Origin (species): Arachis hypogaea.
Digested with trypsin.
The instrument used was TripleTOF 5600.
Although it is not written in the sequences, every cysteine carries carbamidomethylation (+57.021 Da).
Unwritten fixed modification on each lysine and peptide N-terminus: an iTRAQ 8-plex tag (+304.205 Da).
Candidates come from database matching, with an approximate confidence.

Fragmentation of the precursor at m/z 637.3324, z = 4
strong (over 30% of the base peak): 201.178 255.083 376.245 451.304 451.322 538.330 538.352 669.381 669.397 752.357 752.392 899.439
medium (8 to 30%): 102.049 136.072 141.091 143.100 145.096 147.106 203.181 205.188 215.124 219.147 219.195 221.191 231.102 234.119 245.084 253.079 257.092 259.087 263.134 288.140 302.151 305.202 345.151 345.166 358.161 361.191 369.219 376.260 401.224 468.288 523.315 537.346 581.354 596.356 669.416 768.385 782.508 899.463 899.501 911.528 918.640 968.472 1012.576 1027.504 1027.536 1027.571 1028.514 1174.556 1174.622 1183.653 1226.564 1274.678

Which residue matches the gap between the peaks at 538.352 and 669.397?
Measured gap 131.045 versus residue mass 131.040: a match to methionine (M).

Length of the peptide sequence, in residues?
A total of 16 residues.

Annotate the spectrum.
451.32 (y1), 538.35 (y2), 669.40 (y3), 911.53 (y5), 1012.58 (y6), 376.25 (b1), 523.32 (b2), 752.39 (b4), 899.46 (b5), 1027.50 (b6), 361.19 (FVN internal)

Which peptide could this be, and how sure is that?
AFDNFQFVNFTEIMSK
Estimated probability: 99%

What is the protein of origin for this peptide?
RING-type domain-containing protein (Ahy_A03g010646, A0A445DN22), residues 325 to 340; it is shared, with other genes numbering 2.

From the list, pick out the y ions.
y1, y2, y3, y5 and y6.